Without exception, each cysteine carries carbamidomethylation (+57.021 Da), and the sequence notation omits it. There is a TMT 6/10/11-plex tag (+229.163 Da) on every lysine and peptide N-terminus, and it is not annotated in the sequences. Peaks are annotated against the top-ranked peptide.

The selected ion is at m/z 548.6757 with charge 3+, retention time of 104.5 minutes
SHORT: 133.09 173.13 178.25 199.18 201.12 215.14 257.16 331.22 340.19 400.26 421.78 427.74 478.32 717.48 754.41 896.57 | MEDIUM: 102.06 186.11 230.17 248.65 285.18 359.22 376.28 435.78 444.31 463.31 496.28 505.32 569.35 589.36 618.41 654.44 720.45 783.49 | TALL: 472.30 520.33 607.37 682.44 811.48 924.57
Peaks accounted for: 376.28 = y1 +K, 463.31 = y2 +S, 520.33 = y3 +G, 607.37 = y4 +S, 720.45 = y5 +I, 359.22 = b1 +E, 472.30 = b2 +I, 569.35 = b3 +P, 682.44 = b4 +I, 811.48 = b5 +E, 924.57 = b6 +I, 589.36 = y4-H2O, 331.22 = a1, 444.31 = a2, 654.44 = a4, 783.49 = a5, 896.57 = a6, 173.13 = int. IS-CO, 201.12 = int. IS, 340.19 = int. PIE, 102.06 = immonium E, 230.17 = whole tag
Interpretation: EIPIEIISGSK
Est. probability: 99%
Modifications: only the fixed ones
Elemental formula: C69[13C]8H132N14[15N]2O22
Calculated monoisotopic mass: 1642.9911 Da
Precursor error: +8.6 ppm
Intensity explained: 84%
Backbone bonds with an ion: 10 of 10
Protein match: Transcriptional regulator, XRE family (Dhaf_1696, B8FPS8)
Position in protein: 164-174
Protein's organism: Desulfitobacterium hafniense
Measured neutral mass: 1643.005 Da
Order not fixed by the main ion series: none

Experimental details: Derived from Desulfitobacterium hafniense DCB-2. Recorded for this sample: strain: DCB-2; material: cells; extract: OFF-Gel peptide fraction; fraction: 02. Protease: trypsin. The spectra come from Orbitrap Fusion Lumos, and fragmentation was by HCD.